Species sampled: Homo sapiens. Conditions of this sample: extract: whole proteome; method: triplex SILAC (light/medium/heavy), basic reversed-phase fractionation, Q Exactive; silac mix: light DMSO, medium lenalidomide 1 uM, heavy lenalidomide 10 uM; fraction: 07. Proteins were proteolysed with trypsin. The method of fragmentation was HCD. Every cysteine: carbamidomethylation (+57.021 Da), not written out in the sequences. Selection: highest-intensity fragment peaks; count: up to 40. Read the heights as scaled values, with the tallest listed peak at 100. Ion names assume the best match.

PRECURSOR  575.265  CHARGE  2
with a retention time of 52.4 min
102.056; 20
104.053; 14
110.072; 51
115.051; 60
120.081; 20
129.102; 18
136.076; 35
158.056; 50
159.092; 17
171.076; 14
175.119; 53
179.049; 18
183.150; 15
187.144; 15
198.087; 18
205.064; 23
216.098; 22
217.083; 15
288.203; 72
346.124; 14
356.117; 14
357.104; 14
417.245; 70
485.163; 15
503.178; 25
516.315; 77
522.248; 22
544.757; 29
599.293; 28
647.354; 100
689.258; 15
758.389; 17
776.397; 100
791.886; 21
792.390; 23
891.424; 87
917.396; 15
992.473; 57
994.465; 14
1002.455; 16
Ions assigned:
175.12: y(1)
288.20: y(2)
417.25: y(3)
516.32: y(4)
647.35: y(5)
776.40: y(6)
891.42: y(7)
992.47: y(8)
158.06: b(1)
503.18: b(4)
758.39: y(6)-H2O
356.12: b(3)-H2O
357.10: b(3)-NH3
485.16: b(4)-H2O
217.08: TD internal
346.12: TDE internal
102.06: imm E
104.05: imm M
Candidate: [Carbamyl]-NTDEMVELR - confident
Modifications: carbamylation on the N-terminus; Formula: C45H76N14O19S; Calculated mass: 1148.5132 Da; Matched intensity: 62%; Bonds covered: 8 of 8; Protein match: Heterogeneous nuclear ribonucleoprotein K (HNRNPK, P61978); Taxon: Homo sapiens; Neutral mass: 1148.515 Da